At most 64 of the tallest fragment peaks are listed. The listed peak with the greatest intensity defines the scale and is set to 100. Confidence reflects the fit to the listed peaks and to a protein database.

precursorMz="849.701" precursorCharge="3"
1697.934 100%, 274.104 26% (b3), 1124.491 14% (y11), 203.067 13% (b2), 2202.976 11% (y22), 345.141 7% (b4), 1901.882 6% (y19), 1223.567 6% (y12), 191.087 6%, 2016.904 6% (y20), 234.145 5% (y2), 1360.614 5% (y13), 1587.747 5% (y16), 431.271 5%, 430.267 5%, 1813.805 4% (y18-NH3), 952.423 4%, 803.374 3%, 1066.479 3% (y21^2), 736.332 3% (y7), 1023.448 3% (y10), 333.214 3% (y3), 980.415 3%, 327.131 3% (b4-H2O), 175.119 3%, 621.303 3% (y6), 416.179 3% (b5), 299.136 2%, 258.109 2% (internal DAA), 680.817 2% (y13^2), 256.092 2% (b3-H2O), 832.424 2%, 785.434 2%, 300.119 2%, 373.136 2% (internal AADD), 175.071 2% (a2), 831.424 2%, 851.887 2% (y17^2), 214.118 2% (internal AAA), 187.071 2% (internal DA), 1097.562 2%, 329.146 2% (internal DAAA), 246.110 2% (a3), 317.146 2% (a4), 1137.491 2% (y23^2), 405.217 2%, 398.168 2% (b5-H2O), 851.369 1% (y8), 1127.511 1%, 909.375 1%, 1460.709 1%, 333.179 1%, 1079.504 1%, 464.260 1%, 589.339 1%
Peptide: SDAAADDAQDGAVHVTATDDGC(cam)AVSK - very high
Formula: C100H159N31O45S; Theoretical neutral mass: 2546.0827 Da; Bond coverage: 17 of 25; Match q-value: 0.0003; Protein match: Efem/EfeO family lipoprotein (SRIMR7_29560, A0ABY3Z8D0); Position in protein: 28-53; Taxon: Streptomyces rimosus; Measured neutral mass: 2546.081 Da; Stretches of unproven order: S1-D2, A8-Q9, G11-V13, A17-T18, G21-A23, S25-K26

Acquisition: In terms of species, the sample is from Streptomyces rimosus subsp. rimosus. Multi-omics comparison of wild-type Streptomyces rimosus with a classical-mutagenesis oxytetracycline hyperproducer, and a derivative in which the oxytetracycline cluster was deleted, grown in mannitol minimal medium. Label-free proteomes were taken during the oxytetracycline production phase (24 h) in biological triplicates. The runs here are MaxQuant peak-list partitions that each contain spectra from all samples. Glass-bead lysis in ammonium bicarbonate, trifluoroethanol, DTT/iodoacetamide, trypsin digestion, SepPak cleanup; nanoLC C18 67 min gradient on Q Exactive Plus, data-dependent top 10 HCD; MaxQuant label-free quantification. The sample: material: cells. The protein sample was treated with trypsin for digestion. Multiply charged fragments may be listed at their singly charged m/z, since the data were charge-deconvoluted.